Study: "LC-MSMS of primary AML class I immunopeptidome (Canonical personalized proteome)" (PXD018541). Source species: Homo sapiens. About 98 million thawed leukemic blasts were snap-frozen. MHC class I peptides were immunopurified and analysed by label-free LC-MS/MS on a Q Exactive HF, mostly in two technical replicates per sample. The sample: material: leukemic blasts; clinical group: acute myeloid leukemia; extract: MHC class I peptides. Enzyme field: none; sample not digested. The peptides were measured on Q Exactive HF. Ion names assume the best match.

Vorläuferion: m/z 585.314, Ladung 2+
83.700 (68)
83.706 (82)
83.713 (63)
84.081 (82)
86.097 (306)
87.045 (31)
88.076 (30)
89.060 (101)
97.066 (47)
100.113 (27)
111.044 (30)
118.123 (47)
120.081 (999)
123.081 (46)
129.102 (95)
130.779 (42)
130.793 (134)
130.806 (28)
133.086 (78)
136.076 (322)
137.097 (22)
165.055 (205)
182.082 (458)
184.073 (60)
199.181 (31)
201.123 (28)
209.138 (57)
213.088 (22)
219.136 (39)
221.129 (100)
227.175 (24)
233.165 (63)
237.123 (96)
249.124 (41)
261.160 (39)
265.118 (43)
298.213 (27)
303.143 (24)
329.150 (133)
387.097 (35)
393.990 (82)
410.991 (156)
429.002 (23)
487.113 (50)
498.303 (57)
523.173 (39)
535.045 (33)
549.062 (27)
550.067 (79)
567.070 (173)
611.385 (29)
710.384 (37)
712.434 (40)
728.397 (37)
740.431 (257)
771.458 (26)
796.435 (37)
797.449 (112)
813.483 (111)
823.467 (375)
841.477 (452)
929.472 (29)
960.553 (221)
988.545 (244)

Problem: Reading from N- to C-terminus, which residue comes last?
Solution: It is tyrosine (Y).

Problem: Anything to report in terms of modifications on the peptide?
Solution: No reportable modification.

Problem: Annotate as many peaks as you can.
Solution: 86.097: L/I immonium; 120.081: F immonium; 136.076: Y immonium; 182.082: y1; 199.181: a2; 221.129: internal TF-CO; 227.175: b2; 249.124: internal TF; 329.150: y2; 498.303: b4; 611.385: b5; 712.434: a6; 740.431: b6; 813.483: a7; 823.467: b7-H2O; 841.477: b7; 960.553: a8; 988.545: b8

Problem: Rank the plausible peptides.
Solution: ILRDIETFY (confidence 0.99)

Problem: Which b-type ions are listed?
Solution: b2, b4, b5, b6, b7 and b8.

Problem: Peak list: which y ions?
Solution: y1 and y2.